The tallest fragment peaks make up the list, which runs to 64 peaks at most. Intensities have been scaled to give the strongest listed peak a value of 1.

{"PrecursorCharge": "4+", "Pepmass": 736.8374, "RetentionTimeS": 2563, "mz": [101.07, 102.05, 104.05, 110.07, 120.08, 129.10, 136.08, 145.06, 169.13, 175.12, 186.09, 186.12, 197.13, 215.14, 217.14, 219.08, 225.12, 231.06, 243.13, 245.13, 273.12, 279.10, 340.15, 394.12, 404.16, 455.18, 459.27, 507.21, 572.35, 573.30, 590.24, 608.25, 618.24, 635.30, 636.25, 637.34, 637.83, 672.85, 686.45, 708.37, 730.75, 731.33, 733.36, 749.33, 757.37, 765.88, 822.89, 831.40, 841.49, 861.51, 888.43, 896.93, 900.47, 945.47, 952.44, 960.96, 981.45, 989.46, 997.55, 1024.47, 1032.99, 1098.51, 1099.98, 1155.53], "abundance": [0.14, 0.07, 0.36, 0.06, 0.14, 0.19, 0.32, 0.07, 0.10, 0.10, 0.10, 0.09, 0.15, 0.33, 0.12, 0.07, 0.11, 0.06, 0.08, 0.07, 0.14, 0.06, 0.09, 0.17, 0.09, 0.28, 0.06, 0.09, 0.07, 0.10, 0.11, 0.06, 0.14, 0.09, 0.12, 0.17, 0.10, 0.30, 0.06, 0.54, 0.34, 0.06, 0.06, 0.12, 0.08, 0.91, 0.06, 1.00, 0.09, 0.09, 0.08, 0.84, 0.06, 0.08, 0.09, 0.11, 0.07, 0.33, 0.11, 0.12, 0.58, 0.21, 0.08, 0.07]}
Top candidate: ELDDYLMSGQMMDAAQAMHALYRQR [99%]
Calculated mass: 2943.3136 Da | Explained intensity: 78% | Bond coverage: 13 of 24 | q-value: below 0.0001 | Organism: Akkermansia muciniphila | Stretches of unproven order: E1-L2, D3-Y5, A15-Q16, A17-Q24
Peak annotations:
175.12,y1 +R
573.30,y9++
672.85,y11++ +AQ
708.37,y12++ +A
765.88,y13++ +D
831.40,y14++ +M
896.93,y15++ +M
960.96,y16++ +Q
989.46,y17++ +G
1032.99,y18++ +S
1098.51,y19++ +M
243.13,b2 +EL
636.25,b5 +DDY
749.33,b6 +L
757.37,y13-NH3++
822.89,y14-NH3++
952.44,y16-NH3++
1024.47,y18-NH3++
225.12,b2-H2O
340.15,b3-H2O
455.18,b4-H2O
618.24,b5-H2O
731.33,b6-H2O
102.05,a1
215.14,a2
145.06,int. SG
186.09,int. GQ
217.14,int. LM-CO
219.08,int. MS
231.06,int. DD
245.13,int. LM
273.12,int. SGQ
279.10,int. DY
394.12,int. DDY
404.16,int. MSGQ
507.21,int. LDDY
101.07,immonium Q
104.05,immonium M
110.07,immonium H
136.08,immonium Y

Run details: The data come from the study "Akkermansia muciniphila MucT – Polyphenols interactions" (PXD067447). The specimen is from Akkermansia muciniphila ATCC BAA-835. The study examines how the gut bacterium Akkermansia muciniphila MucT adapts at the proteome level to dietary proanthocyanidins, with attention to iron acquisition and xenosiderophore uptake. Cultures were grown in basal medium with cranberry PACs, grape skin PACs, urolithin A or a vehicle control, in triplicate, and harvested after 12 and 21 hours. Recorded for this sample: strain: MucT (ATCC BAA-835); material: cells; medium: basal medium; treatment: vehicle control; time: 21 h. Enzyme: trypsin. Acquisition: HCD on Orbitrap Exploris 480.